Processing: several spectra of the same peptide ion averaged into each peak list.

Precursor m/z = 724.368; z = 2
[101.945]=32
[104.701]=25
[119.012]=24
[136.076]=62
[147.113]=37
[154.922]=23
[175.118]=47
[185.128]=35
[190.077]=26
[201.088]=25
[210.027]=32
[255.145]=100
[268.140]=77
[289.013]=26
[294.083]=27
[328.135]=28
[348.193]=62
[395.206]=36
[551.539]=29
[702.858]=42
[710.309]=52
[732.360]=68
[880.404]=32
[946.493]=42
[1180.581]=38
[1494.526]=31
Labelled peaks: 175.12 is y1; 732.36 is y7; 946.49 is y9; 1180.58 is y11; 268.14 is b2; 255.15 is y2-NH3; 136.08 is immonium Y
Best candidate: Q[Gln->pyro-Glu]RYATLSGTNTPR, good
PTMs: cyclisation to pyroglutamate on Q1
Theoretical neutral mass: 1446.7215 Da
Intensity explained: 41%
Species: Escherichia coli

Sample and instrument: The sample is from Escherichia coli. Fragmentation was carried out by HCD.